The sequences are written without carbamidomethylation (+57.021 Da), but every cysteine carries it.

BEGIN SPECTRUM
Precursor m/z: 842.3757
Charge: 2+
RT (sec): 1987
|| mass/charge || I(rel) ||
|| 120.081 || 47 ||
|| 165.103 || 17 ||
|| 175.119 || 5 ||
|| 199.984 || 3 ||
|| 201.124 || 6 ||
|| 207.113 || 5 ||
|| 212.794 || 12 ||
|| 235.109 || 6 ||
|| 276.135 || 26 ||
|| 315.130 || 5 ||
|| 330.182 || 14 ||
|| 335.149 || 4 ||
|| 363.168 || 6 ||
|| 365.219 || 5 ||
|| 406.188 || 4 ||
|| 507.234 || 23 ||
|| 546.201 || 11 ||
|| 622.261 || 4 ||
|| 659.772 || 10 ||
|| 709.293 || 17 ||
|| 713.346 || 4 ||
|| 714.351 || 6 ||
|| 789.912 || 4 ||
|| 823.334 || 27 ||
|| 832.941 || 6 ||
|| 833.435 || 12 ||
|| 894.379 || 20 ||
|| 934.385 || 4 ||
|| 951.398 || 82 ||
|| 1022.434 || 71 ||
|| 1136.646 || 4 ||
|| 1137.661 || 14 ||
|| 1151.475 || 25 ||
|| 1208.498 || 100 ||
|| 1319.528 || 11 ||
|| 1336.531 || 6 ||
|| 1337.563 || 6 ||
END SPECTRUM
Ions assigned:
- Imm-F, 120.081
- y1, 175.119
- b2, 201.124
- internal-SF-28, 207.113
- internal-SF, 235.109
- internal-FQ, 276.135
- internal-QGE, 315.130
- b3-18, 330.182
- y2, 335.149
- internal-SFQ, 363.168
- y3, 406.188
- y4, 507.234
- y5, 622.261
- y13-18^2, 659.772
- y6, 709.293
- y7, 823.334
- y8, 894.379
- y9, 951.398
- y10, 1022.434
- y11, 1151.475
- y12, 1208.498
- y13-17, 1319.528
Likeliest peptide: ISFQGEAGANSDTACR
Assignment confidence: secure
Close rivals: none in contention
Chemical formula: C67H106N22O27S | Monoisotopic mass: 1682.7318 Da | Precursor mass error: +3.0 ppm | Intensity explained: 82% | Bonds covered: 13 of 15 | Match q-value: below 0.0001 | Protein match: prephenate dehydratase (pheA, Q57FX7) | Residues: 6-21 | Order taken from the database: I1-S2, F3-Q4

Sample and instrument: The origin of the sample is Brucella abortus. The sample: strain: 104-M; material: cells. Digest: trypsin. The spectra were recorded on Q Exactive.